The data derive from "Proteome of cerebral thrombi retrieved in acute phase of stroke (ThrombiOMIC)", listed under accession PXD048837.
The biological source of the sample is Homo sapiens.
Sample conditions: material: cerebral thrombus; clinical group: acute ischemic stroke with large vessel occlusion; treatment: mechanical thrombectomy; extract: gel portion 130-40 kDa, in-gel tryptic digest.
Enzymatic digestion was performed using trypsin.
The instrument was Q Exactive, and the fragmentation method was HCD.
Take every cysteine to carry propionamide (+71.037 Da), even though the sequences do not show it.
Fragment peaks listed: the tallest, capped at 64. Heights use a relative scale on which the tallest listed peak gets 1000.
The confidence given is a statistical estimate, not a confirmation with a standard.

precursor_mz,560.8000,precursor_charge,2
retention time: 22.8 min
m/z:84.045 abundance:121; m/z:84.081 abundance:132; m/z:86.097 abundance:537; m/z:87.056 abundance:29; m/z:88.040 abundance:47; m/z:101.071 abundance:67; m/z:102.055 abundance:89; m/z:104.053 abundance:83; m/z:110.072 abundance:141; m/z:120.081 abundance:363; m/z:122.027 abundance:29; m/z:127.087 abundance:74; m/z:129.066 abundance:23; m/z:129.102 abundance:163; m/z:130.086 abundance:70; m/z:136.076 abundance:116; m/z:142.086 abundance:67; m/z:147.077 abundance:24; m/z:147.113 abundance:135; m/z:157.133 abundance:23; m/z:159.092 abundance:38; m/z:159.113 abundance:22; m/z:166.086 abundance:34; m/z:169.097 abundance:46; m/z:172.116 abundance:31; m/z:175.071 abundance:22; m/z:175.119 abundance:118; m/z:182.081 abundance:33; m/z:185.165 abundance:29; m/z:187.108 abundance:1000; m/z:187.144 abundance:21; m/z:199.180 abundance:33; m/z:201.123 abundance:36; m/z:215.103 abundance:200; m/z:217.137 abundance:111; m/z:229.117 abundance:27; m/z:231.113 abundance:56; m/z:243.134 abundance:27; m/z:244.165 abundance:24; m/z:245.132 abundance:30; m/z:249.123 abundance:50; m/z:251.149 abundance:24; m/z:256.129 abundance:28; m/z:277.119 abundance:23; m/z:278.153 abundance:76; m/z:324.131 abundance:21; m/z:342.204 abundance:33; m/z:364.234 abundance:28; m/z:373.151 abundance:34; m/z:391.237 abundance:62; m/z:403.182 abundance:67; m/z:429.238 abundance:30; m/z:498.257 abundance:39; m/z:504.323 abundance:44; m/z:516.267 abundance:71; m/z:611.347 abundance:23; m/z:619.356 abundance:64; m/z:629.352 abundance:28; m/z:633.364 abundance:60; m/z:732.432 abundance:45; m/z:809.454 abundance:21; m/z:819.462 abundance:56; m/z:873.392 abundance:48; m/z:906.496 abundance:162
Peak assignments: 147.113 (y1), 278.153 (y2), 391.237 (y3), 504.323 (y4), 633.364 (y5), 732.432 (y6), 819.462 (y7), 906.496 (y8), 215.103 (b2), 129.102 (y1-H2O), 130.086 (y1-NH3), 88.040 (a1), 187.108 (a2), 147.077 (int SS-CO), 175.071 (int SS), 201.123 (int VE-CO), 217.137 (int LM-CO), 229.117 (int VE), 243.134 (int EL), 245.132 (int LM), 342.204 (int VEL), 403.182 (int SSVE), 84.045 (imm(E-H2O)), 84.081 (imm(K-NH3)), 86.097 (imm(L/I)), 102.055 (imm(E)), 104.053 (imm(M))
Ranking:
1) DVSSVELLMK [99%]
Molecular formula: C48H85N11O17S | Theoretical neutral mass: 1119.5846 Da | Error: +0.8 ppm | Intensity explained: 64% | Cleavages seen: 8 of 9 | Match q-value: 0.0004